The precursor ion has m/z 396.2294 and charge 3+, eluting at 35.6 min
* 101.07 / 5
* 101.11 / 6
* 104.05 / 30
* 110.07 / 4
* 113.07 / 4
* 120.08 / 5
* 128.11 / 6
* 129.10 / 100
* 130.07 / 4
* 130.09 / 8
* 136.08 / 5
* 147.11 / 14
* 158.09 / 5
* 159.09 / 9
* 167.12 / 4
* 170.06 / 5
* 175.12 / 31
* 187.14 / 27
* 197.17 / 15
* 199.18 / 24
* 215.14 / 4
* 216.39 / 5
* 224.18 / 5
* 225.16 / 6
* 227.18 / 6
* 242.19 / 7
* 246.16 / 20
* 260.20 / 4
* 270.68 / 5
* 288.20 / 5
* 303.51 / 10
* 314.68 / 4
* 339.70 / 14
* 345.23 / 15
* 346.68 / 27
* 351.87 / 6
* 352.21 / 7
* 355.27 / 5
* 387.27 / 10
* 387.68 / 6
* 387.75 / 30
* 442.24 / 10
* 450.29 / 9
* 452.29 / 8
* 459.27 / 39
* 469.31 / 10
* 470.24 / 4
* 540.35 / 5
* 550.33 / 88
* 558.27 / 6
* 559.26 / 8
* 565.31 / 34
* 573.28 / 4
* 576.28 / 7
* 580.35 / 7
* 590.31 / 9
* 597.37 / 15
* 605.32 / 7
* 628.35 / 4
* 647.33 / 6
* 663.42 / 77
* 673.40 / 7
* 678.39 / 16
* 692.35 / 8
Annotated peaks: 175.12 is y1; 246.16 is y2; 345.23 is y3; 459.27 is y4; 590.31 is y5; 647.33 is y6; 242.19 is b2; 355.27 is b3; 469.31 is b4; 540.35 is b5; 270.68 is b5^2; 597.37 is b6; 158.09 is y1-NH3; 442.24 is y4-NH3; 573.28 is y5-NH3; 224.18 is b2-H2O; 225.16 is b2-NH3; 452.29 is b4-NH3; 580.35 is b6-NH3; 101.11 is a1; 104.05 is immonium M
Putative peptide: KLINAGMNVAR (0.99)
Modified residues: none; Elemental formula: C50H91N17O14S; Calculated monoisotopic mass: 1185.6652 Da; Intensity explained: 27%; Backbone bonds with an ion: 9 of 10; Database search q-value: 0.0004; From protein: Pyruvate kinase (pyk, A0ABT6TFE9); Residues: 22-32; Neutral mass: 1185.666 Da; Order not fixed by the main ion series: K1-L2

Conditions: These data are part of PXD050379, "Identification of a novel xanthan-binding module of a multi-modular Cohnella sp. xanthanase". The origin of the sample is Cohnella sp. Recorded for this sample: strain: 56 VKM B-36720; genome: JAZDQE000000000; material: culture supernatant (secretome); extract: in-gel tryptic digest. Cleavage enzyme: trypsin. Acquisition details: instrument Q Exactive HF, fragmentation HCD.